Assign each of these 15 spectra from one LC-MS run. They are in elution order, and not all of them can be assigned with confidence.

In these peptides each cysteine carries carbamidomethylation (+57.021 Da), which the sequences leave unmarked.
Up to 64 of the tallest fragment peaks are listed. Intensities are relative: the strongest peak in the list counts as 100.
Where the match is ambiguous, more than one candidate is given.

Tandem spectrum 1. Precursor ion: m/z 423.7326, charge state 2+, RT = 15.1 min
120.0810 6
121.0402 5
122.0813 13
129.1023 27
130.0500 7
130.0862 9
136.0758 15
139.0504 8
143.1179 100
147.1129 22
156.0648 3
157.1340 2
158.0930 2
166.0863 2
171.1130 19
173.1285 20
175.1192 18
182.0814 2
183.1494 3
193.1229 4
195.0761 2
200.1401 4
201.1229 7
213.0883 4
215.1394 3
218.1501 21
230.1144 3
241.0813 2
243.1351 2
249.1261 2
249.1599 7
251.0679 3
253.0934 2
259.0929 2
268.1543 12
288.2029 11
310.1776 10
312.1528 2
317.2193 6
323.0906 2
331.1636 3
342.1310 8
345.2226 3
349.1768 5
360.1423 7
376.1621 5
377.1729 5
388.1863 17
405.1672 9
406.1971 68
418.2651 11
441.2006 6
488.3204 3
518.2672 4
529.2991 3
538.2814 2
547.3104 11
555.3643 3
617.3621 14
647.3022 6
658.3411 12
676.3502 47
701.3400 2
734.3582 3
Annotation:
* 147.1129 = y1+
* 218.1501 = y2+
* 317.2193 = y3+
* 418.2651 = y4+
* 547.3104 = y5+
* 676.3502 = y6+
* 171.1130 = b2+
* 129.1023 = y1-H2O+
* 130.0862 = y1-NH3+
* 200.1401 = y2-H2O+
* 201.1229 = y2-NH3+
* 529.2991 = y5-H2O+
* 658.3411 = y6-H2O+
* 143.1179 = a2+
* 215.1394 = int(LE-CO)
* 241.0813 = int(EE-H2O)
* 243.1351 = int(LE)
* 259.0929 = int(EE)
* 342.1310 = int(EET-H2O)
* 360.1423 = int(EET)
Potential peptides:
1) GLEETVAK	0.99
Neutral mass: 845.451 Da
Residues the ladder does not order: G1-L2

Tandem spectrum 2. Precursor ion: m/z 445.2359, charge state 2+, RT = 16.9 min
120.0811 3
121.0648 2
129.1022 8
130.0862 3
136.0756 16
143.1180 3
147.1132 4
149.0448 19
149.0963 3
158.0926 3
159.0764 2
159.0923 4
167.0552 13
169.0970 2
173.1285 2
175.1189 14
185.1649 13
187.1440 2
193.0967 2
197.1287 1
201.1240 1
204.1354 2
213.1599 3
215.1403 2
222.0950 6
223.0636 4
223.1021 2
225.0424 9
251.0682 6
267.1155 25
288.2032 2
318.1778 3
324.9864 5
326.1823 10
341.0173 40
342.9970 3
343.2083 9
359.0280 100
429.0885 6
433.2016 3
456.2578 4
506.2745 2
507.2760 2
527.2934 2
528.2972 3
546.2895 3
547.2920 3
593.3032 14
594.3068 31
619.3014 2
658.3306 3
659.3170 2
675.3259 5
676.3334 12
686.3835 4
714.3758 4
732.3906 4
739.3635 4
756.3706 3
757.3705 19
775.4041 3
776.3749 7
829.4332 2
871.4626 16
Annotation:
* 175.1189 = y1+
* 288.2032 = y2+
* 546.2895 = y4+
* 675.3259 = y5+
* 776.3749 = y6+
* 215.1403 = b2+
* 158.0926 = y1-NH3+
* 197.1287 = b2-H2O+
* 187.1440 = a2+
Potential peptides:
1) LTEEELR	0.90
Neutral mass: 888.457 Da
Residues the ladder does not order: none
Looks chimeric with: MYSYPAR (2+), giving y3+ 343.2083, y4+ 506.2745, y5+ 593.3032, y6+ 756.3706

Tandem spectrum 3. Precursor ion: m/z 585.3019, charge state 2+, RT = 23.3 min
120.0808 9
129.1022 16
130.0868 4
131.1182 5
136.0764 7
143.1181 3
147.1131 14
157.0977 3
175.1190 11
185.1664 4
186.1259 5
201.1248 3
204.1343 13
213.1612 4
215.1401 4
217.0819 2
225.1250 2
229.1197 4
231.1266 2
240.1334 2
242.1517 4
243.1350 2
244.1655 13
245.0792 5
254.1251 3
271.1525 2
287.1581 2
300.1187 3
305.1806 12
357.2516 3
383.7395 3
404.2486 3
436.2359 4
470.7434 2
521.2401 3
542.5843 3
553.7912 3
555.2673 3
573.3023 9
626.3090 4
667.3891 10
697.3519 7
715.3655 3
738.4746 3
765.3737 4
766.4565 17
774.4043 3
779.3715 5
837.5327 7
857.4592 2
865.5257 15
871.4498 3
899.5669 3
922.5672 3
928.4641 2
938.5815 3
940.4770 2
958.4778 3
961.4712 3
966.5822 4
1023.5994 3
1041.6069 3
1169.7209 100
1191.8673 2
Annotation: nothing assigned
Potential peptides: no reliable match
Neutral mass: 1168.589 Da

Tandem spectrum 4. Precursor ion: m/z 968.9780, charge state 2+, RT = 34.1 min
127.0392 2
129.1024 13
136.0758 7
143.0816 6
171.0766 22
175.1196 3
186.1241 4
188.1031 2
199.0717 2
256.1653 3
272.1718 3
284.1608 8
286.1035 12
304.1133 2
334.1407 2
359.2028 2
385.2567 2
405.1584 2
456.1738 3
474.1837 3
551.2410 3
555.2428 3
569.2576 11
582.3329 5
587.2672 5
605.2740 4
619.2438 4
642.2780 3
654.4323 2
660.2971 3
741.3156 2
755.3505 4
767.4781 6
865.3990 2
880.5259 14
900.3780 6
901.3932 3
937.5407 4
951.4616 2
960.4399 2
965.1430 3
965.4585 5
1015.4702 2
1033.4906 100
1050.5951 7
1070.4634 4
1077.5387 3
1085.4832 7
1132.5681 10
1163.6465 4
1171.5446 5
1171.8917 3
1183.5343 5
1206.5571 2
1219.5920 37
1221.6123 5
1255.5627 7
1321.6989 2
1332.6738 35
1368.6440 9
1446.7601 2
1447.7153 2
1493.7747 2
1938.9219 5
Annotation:
* 175.1196 = y1+
* 359.2028 = y3+
* 865.3990 = y9+
* 1033.4906 = y11+
* 1132.5681 = y12+
* 1219.5920 = y13+
* 1332.6738 = y14+
* 405.1584 = b4+
* 605.2740 = b6+
* 1015.4702 = y11-H2O+
* 171.0766 = b2-H2O+
* 474.1837 = b5-H2O+
* 587.2672 = b6-H2O+
* 284.1608 = int(SVP)
* 286.1035 = int(SSE-H2O)
* 304.1133 = int(SSE)
Potential peptides:
1) TSSESIISVPASSTSGSPSR	0.90
Neutral mass: 1935.941 Da
Residues the ladder does not order: T1-E4, S5-I6, P10-A11, S12-S17, P18-S19

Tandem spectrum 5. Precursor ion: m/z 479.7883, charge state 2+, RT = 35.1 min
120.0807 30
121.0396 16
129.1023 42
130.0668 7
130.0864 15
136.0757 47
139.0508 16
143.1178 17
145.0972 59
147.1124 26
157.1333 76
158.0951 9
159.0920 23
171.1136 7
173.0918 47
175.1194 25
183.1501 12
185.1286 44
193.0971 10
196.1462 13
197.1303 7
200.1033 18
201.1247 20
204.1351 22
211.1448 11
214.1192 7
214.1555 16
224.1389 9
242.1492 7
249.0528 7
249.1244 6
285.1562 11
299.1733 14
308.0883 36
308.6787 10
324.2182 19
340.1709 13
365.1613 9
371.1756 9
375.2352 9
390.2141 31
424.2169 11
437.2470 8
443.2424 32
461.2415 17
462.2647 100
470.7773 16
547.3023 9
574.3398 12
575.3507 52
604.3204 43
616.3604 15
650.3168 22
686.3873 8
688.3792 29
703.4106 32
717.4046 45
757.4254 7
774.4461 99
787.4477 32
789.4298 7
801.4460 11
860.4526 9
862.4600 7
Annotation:
* 175.1194 = y1+
* 375.2352 = y3+
* 462.2647 = y4+
* 575.3507 = y5+
* 703.4106 = y6+
* 774.4461 = y7+
* 185.1286 = b2+
* 158.0951 = y1-NH3+
* 686.3873 = y6-NH3+
* 757.4254 = y7-NH3+
* 157.1333 = a2+
* 470.7773 = precursor-H2O++
Potential peptides:
1) ALAQLSLSR	0.99
Neutral mass: 957.562 Da
Residues the ladder does not order: A1-L2, L7-S8

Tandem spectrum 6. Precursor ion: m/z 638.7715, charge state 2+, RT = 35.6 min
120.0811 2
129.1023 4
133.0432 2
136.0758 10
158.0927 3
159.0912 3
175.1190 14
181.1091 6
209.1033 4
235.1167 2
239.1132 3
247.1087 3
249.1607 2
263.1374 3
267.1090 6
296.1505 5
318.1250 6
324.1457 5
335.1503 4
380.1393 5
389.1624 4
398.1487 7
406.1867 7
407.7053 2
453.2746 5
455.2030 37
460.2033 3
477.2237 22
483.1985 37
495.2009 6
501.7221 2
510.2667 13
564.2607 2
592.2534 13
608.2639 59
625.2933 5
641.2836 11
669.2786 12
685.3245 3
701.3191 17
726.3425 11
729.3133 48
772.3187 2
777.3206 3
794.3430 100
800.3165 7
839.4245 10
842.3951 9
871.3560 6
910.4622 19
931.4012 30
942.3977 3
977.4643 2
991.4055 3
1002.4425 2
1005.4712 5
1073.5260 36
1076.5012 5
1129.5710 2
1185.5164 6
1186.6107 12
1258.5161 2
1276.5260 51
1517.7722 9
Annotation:
* 175.1190 = y1+
* 335.1503 = y2+
* 406.1867 = y3+
* 477.2237 = y4+
* 608.2639 = y5+
* 794.3430 = y6+
* 931.4012 = y7+
* 1002.4425 = y8+
* 501.7221 = y8++
* 483.1985 = b4+
* 669.2786 = b5+
* 800.3165 = b6+
* 871.3560 = b7+
* 942.3977 = b8+
* 158.0927 = y1-NH3+
* 318.1250 = y2-NH3+
* 389.1624 = y3-NH3+
* 777.3206 = y6-NH3+
* 247.1087 = a2+
* 455.2030 = a4+
* 641.2836 = a5+
* 772.3187 = a6+
* 181.1091 = int(AH-CO)
* 209.1033 = int(AH)
* 296.1505 = int(HW-CO)
* 324.1457 = int(HW)
* 460.2033 = int(WMAA)
* 133.0432 = imm(C(cam))
* 136.0758 = imm(Y)
* 159.0912 = imm(W)
Potential peptides:
1) [Gln->pyro-Glu]-QYAHWMAACR	0.99
Neutral mass: 1275.528 Da
Residues the ladder does not order: Q1-Y2
Looks chimeric with: HEMPPHIYAITDTAYR (3+), giving b2+ 267.1090, b3+ 398.1487, b4+ 495.2009, y4+ 510.2667, b5+ 592.2534, y5+ 625.2933, y6+ 726.3425, b6+ 729.3133, y7+ 839.4245, b7+ 842.3951, y8+ 910.4622, y9+ 1073.5260, b9+ 1076.5012, y10+ 1186.6107, y13+ 1517.7722

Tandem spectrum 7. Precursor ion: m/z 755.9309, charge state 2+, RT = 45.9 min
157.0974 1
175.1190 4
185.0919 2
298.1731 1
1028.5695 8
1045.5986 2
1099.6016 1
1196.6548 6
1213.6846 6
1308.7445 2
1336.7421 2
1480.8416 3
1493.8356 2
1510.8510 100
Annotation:
* 175.1190 = y1+
* 1045.5986 = y8+
* 1213.6846 = y10+
* 185.0919 = b2+
* 298.1731 = b3+
* 1336.7421 = b12+
* 1028.5695 = y8-NH3+
* 1099.6016 = y9-NH3+
* 1196.6548 = y10-NH3+
* 157.0974 = a2+
* 1308.7445 = a12+
* 1510.8510 = precursor+
Potential peptides:
1) SPLPAPPRPFLYR	0.90
Neutral mass: 1509.847 Da
Residues the ladder does not order: S1-P2, P4-A5, P6-Y12

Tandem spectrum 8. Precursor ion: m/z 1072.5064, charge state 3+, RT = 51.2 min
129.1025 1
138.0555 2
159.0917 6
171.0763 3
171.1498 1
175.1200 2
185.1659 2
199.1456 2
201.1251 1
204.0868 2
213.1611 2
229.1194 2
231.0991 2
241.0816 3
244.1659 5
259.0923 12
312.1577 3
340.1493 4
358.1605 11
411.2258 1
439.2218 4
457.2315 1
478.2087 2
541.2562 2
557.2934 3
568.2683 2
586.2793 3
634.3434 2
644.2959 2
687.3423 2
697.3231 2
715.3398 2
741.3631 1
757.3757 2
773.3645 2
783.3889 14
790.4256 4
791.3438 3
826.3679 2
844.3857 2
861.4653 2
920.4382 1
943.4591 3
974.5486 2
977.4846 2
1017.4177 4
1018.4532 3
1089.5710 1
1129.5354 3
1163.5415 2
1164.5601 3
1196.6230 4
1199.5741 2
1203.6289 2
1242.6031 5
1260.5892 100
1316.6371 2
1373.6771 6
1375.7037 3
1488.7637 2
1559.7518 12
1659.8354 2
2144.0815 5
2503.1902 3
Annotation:
* 244.1659 = y2+
* 557.2934 = y5+
* 783.3889 = y7+
* 920.4382 = y8+
* 977.4846 = y9+
* 1163.5415 = y11+
* 1260.5892 = y12+
* 1373.6771 = y13+
* 687.3423 = y13++
* 1559.7518 = y14+
* 259.0923 = b2+
* 358.1605 = b3+
* 457.2315 = b4+
* 586.2793 = b5+
* 129.1025 = y1-H2O+
* 1242.6031 = y23-H2O++
* 241.0816 = b2-H2O+
* 340.1493 = b3-H2O+
* 439.2218 = b4-H2O+
* 568.2683 = b5-H2O+
* 231.0991 = a2+
* 171.1498 = int(VV-CO)
* 199.1456 = int(VV)
* 201.1251 = int(EV-CO)
* 229.1194 = int(EV)
* 478.2087 = int(PGEGH)
* 159.0917 = imm(W)
Potential peptides:
1) EEVVEQGELNATEEVWIPGEGHPESPEPK	0.90
Neutral mass: 3214.497 Da
Residues the ladder does not order: Q6-V15, G19-E20, P23-E24, S25-E27, P28-K29

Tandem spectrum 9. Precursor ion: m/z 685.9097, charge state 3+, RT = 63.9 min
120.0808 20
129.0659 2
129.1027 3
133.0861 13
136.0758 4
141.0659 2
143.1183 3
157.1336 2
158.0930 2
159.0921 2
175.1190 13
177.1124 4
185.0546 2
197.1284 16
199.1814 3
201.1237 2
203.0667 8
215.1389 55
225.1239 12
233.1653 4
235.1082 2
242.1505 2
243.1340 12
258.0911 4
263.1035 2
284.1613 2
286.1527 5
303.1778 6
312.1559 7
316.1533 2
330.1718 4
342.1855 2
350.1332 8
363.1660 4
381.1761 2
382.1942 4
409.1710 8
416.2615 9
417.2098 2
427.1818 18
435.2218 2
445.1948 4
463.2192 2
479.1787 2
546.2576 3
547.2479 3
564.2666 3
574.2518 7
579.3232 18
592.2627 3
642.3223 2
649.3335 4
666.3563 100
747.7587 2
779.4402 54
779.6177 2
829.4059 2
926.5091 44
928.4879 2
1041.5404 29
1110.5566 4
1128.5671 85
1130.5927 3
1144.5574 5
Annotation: nothing assigned
Potential peptides: unassigned
Neutral mass: 2054.707 Da
A peptide near this m/z would explain some peaks: ELSDFISYLQR (2+), giving y1+ 175.1190, b2+ 243.1340, y2+ 303.1778, y3+ 416.2615, b4+ 445.1948, y4+ 579.3232, b5+ 592.2627, y5+ 666.3563, y6+ 779.4402, y7+ 926.5091, y8+ 1041.5404, y9+ 1128.5671

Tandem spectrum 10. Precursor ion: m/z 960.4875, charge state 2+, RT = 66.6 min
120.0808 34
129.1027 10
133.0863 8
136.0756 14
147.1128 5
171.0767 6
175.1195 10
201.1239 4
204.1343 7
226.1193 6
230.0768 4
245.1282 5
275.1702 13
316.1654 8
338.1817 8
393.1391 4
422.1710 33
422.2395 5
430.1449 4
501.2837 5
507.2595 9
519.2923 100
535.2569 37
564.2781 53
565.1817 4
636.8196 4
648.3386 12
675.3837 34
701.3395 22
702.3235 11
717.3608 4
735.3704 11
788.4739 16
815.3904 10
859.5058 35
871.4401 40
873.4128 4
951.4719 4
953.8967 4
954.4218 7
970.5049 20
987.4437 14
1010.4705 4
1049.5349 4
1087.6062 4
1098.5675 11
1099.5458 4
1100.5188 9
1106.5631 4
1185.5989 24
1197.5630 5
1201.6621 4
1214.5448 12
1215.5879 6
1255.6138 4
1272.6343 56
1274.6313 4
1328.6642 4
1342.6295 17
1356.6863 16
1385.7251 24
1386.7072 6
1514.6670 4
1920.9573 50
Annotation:
* 175.1195 = y1+
* 338.1817 = y2+
* 564.2781 = y4+
* 701.3395 = y5+
* 871.4401 = y7+
* 970.5049 = y8+
* 1098.5675 = y9+
* 1185.5989 = y10+
* 1272.6343 = y11+
* 636.8196 = y11++
* 1385.7251 = y12+
* 422.1710 = b3+
* 535.2569 = b4+
* 648.3386 = b5+
* 735.3704 = b6+
* 1049.5349 = b9+
* 1356.6863 = b12+
* 1255.6138 = y11-NH3+
* 717.3608 = b6-H2O+
* 507.2595 = a4+
* 951.4719 = precursor-H2O++
* 201.1239 = int(LS)
* 120.0808 = imm(F)
* 136.0756 = imm(Y)
Potential peptides:
1) [Gln->pyro-Glu]-QYFLLSSQVGLHPEYR	0.99
Neutral mass: 1918.960 Da
Residues the ladder does not order: Q1-F3, G10-L11, P13-E14
Looks chimeric with: FGSAMAHLGDLNQDGYNDIAIGVPFAGK (3+), giving y1+ 147.1128, y2+ 204.1343, y3+ 275.1702, y4+ 422.2395, y5+ 519.2923, y7+ 675.3837, b8+ 815.3904, y9+ 859.5058, b11+ 1100.5188, y12+ 1201.6621, b15+ 1514.6670

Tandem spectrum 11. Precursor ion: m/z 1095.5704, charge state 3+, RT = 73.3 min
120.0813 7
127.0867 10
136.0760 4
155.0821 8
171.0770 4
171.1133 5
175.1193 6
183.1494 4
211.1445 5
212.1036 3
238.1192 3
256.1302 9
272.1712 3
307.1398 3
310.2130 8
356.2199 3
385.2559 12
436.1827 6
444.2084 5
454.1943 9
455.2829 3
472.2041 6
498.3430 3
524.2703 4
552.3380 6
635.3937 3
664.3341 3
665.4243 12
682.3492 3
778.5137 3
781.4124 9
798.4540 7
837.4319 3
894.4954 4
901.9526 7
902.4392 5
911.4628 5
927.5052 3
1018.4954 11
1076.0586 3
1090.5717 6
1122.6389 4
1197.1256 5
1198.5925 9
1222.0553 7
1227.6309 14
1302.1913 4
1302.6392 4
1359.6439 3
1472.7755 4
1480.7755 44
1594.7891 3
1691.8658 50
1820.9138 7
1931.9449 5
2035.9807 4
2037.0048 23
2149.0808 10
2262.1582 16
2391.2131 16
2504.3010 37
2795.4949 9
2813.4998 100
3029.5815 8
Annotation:
* 175.1193 = y1+
* 385.2559 = y3+
* 498.3430 = y4+
* 635.3937 = y5+
* 798.4540 = y6+
* 927.5052 = y7+
* 1090.5717 = y8+
* 1227.6309 = y9+
* 1480.7755 = y12+
* 1691.8658 = y14+
* 1820.9138 = y15+
* 2035.9807 = y17+
* 1018.4954 = y17++
* 2149.0808 = y18+
* 2262.1582 = y19+
* 2391.2131 = y20+
* 2504.3010 = y21+
* 1302.1913 = y22++
* 2813.4998 = y24+
* 3029.5815 = y26+
* 155.0821 = b2+
* 256.1302 = b3+
* 472.2041 = b5+
* 682.3492 = b7+
* 781.4124 = b8+
* 894.4954 = b9+
* 837.4319 = y14-H2O++
* 901.9526 = y15-H2O++
* 902.4392 = y15-NH3++
* 1931.9449 = y16-NH3+
* 2795.4949 = y24-H2O+
* 238.1192 = b3-H2O+
* 454.1943 = b5-H2O+
* 664.3341 = b7-H2O+
* 127.0867 = a2+
* 444.2084 = a5+
* 183.1494 = int(PL-CO)
* 211.1445 = int(PL)
* 212.1036 = int(PN)
* 310.2130 = int(PLV)
* 356.2199 = int(IEL)
* 552.3380 = int(PLVIE)
* 665.4243 = int(PLVIEL)
* 136.0760 = imm(Y)
Potential peptides:
1) GPTSEPLVIELISQEPNPGVHYEYHLPLR	0.99
Neutral mass: 3283.689 Da
Residues the ladder does not order: G1-P2, S4-E5, P6-L7, S13-Q14, P16-N17, P18-V20, P27-L28

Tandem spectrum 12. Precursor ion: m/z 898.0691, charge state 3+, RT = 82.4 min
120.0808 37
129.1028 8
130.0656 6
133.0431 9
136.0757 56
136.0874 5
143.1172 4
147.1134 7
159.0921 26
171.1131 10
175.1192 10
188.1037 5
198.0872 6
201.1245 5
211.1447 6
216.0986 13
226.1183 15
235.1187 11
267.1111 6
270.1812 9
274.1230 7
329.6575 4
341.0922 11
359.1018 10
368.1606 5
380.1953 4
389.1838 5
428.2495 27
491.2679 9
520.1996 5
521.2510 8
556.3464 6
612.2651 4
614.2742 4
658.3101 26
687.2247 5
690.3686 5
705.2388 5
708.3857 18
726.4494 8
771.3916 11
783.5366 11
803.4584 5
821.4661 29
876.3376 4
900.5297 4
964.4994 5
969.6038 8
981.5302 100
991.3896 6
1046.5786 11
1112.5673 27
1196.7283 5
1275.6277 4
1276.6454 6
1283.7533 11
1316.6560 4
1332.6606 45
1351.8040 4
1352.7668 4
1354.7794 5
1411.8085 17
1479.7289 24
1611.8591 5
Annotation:
* 175.1192 = y1+
* 521.2510 = y4+
* 658.3101 = y5+
* 329.6575 = y5++
* 771.3916 = y6+
* 981.5302 = y8+
* 491.2679 = y8++
* 1112.5673 = y9+
* 1275.6277 = y10+
* 1332.6606 = y11+
* 1479.7289 = y12+
* 216.0986 = b2+
* 964.4994 = y8-NH3+
* 198.0872 = b2-H2O+
* 359.1018 = b3-NH3+
* 705.2388 = b6-NH3+
* 188.1037 = a2+
* 211.1447 = int(PL)
* 368.1606 = int(FGY)
* 120.0808 = imm(F)
* 133.0431 = imm(C(cam))
* 136.0757 = imm(Y)
* 159.0921 = imm(W)
Potential peptides:
1) QSCMNTFASWFGYMPLIHSQMR	0.90
Neutral mass: 2691.185 Da
Residues the ladder does not order: Q1-S2, C3-W10, P15-L16, S19-M21

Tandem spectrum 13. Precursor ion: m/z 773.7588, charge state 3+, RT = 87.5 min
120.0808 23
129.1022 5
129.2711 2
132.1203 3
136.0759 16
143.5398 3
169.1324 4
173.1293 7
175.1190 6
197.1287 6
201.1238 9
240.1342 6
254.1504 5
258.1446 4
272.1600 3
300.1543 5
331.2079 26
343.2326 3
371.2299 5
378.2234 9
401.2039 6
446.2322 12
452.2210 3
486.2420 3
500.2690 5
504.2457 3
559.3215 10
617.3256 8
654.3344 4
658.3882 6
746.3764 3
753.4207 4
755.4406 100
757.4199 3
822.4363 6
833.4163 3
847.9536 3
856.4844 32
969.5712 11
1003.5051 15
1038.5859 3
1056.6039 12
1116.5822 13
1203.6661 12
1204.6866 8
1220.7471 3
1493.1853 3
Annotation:
* 175.1190 = y1+
* 331.2079 = y3+
* 446.2322 = y4+
* 559.3215 = y5+
* 658.3882 = y6+
* 755.4406 = y7+
* 378.2234 = y7++
* 856.4844 = y8+
* 969.5712 = y9+
* 1056.6039 = y10+
* 1203.6661 = y11+
* 201.1238 = b2+
* 258.1446 = b3+
* 371.2299 = b4+
* 500.2690 = b5+
* 654.3344 = b7+
* 753.4207 = b8+
* 1003.5051 = b10+
* 1116.5822 = b11+
* 1038.5859 = y10-H2O+
* 240.1342 = b3-H2O+
* 822.4363 = b9-H2O+
* 173.1293 = a2+
* 343.2326 = a4+
* 169.1324 = int(PV-CO)
* 197.1287 = int(PV)
* 254.1504 = int(PGV)
* 272.1600 = int(TGL)
* 300.1543 = int(GLE)
* 401.2039 = int(TGLE)
* 504.2457 = int(PGVSY)
* 617.3256 = int(PGVSYI)
* 120.0808 = imm(F)
* 136.0759 = imm(Y)
Potential peptides:
1) VTGLEPGVSYIFSLTPVLDGVR	0.99
Neutral mass: 2318.255 Da
Residues the ladder does not order: V1-T2, P6-G7, S9-Y10, G20-V21

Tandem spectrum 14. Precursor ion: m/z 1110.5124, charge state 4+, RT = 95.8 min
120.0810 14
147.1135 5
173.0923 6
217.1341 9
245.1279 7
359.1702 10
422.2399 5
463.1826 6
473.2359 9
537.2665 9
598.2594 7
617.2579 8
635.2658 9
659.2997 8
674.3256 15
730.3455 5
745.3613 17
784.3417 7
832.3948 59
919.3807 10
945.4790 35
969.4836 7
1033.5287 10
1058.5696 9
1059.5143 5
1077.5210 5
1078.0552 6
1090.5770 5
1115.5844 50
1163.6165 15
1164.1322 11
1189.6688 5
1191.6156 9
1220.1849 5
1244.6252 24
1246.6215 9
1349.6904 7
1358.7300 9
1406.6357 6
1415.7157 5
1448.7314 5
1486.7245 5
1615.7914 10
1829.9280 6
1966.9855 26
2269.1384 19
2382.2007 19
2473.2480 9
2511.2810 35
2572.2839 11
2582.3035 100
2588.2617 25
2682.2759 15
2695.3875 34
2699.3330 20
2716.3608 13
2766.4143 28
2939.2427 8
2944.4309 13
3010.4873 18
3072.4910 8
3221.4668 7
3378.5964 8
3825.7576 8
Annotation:
* 147.1135 = y1+
* 422.2399 = y3+
* 537.2665 = y4+
* 674.3256 = y5+
* 745.3613 = y6+
* 832.3948 = y7+
* 945.4790 = y8+
* 473.2359 = y8++
* 1058.5696 = y9+
* 1115.5844 = y10+
* 1244.6252 = y11+
* 1615.7914 = y14+
* 1829.9280 = y16+
* 1966.9855 = y17+
* 1033.5287 = y18++
* 1163.6165 = y20++
* 2473.2480 = y21+
* 2588.2617 = y22+
* 2716.3608 = y23+
* 2944.4309 = y25+
* 3378.5964 = y29+
* 2699.3330 = y23-NH3+
* 598.2594 = b6-NH3+
* 784.3417 = b7-NH3+
* 217.1341 = int(PF-CO)
* 245.1279 = int(PF)
* 359.1702 = int(PFN)
* 120.0810 = imm(F)
Potential peptides:
1) AAPFNNWMESAM[Oxidation]EDLQDM[Oxidation]FIVHTIEEIEGLISAHDQFK	0.40
2) AAPFNNWM[Oxidation]ESAMEDLQDM[Oxidation]FIVHTIEEIEGLISAHDQFK	0.30
3) AAPFNNWM[Oxidation]ESAM[Oxidation]EDLQDMFIVHTIEEIEGLISAHDQFK	0.25
The peaks do not settle the modification site.
Neutral mass: 4438.020 Da

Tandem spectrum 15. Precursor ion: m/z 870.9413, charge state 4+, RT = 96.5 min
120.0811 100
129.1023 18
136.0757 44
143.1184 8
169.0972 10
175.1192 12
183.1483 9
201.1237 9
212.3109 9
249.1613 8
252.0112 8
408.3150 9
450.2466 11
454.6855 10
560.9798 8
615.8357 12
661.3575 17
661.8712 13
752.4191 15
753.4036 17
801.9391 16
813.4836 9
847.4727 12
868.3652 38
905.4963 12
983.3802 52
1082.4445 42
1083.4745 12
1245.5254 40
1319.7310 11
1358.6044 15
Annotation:
* 175.1192 = y1+
* 450.2466 = y3+
* 868.3652 = y6+
* 983.3802 = y7+
* 1082.4445 = y8+
* 1245.5254 = y9+
* 1358.6044 = y10+
* 661.3575 = b12++
* 752.4191 = b14-H2O++
* 801.9391 = b15-H2O++
* 183.1483 = a2+
* 169.0972 = int(PA)
* 201.1237 = int(LS)
* 120.0811 = imm(F)
* 136.0757 = imm(Y)
Potential peptides:
1) LPAFVGQWTHLALSVAGGFVALYVDCEEFQR	0.90
Neutral mass: 3479.736 Da
Residues the ladder does not order: L1-A12, L13-A21, C26-E28, F29-Q30

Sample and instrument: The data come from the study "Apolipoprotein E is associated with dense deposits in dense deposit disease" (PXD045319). Material from Homo sapiens was analysed. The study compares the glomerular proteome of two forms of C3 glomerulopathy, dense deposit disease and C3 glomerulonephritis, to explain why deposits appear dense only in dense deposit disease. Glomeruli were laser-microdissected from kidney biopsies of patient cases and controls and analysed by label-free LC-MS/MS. Sample conditions: material: laser-microdissected glomeruli (FFPE kidney biopsy). The protease here was trypsin.